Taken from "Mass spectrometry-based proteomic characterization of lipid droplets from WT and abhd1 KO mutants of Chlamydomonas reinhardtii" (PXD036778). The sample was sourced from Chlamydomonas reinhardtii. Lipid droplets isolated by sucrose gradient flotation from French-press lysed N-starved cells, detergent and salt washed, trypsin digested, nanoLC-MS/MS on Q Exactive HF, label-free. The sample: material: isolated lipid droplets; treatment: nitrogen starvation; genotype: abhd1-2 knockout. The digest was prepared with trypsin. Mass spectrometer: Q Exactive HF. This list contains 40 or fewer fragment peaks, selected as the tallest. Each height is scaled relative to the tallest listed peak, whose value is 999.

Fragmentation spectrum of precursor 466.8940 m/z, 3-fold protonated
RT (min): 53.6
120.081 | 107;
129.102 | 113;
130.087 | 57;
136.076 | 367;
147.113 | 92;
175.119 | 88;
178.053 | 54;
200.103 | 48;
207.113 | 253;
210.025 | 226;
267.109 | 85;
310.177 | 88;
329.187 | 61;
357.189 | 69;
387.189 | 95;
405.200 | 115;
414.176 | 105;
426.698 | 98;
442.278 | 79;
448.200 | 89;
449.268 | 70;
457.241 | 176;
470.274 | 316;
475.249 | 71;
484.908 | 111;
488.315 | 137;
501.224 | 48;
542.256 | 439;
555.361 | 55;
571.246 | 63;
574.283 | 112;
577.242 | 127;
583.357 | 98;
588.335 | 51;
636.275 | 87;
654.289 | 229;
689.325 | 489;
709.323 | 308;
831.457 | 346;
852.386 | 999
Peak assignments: 147.113 y1 +K | 405.200 y3 +EE | 542.256 y4 +H | 689.325 y5 +F | 852.386 y6 +Y | 426.698 y6++ | 129.102 y1-H2O | 130.087 y1-NH3 | 387.189 y3-H2O | 207.113 a2 | 200.103 internal QA | 267.109 internal HE | 414.176 internal FHE | 448.200 internal YFH | 577.242 internal YFHE | 120.081 F immonium | 136.076 Y immonium
Proposed sequence: AYQAIYFHEEK, almost certain
Error: -1.0 ppm | Matched intensity: 56% | Backbone bonds with an ion: 5 of 10 | From protein: Phospholipid/glycerol acyltransferase domain-containing protein (CHLRE_05g248150v5, A0A2K3DS05) | Species: Chlamydomonas reinhardtii | Measured neutral mass: 1397.660 Da